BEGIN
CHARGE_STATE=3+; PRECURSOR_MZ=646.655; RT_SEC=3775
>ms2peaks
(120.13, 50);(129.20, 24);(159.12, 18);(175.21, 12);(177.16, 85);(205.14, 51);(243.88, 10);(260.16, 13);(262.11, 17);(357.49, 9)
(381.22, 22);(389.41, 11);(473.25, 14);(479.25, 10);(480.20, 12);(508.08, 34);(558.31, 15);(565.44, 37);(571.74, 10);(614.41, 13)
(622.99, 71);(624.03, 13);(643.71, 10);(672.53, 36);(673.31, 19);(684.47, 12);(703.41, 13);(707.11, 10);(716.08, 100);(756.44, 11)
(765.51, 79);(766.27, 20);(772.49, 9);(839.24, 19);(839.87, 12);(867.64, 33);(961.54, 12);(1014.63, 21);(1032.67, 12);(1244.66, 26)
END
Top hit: GFGFVSVN[Deamidated]DGGKDVFVHR
Certainty: very strong
Modified residues: deamidation on N8; Chemical formula: C88H128N24O26; Calculated mass: 1936.9432 Da; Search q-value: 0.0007; Neutral mass: 1936.943 Da; Order not shown by the fragments: G1-F2, G11-K12, D13-V14, F15-H17
Peak annotations:
m/z 120.13: Imm-F
m/z 175.21: y1
m/z 177.16: a2
m/z 205.14: b2
m/z 262.11: b3
m/z 381.22: a4
m/z 479.25: y8++
m/z 508.08: y9++
m/z 558.31: y4
m/z 565.44: y10++
m/z 622.99: y11++
m/z 672.53: y12++
m/z 707.11: y13-H2O++
m/z 716.08: y13++
m/z 765.51: y14++
m/z 772.49: y6
m/z 839.24: y15++
m/z 867.64: y16++
m/z 1014.63: y9
m/z 1244.66: y11

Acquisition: The sample derives from Methylorubrum extorquens PA1. Experimental condition: strain: PA1; material: bacterial cells. Proteins were proteolysed with trypsin. These are HCD spectra acquired on Orbitrap Fusion. The fragment scans are low resolution (about ±0.5 m/z).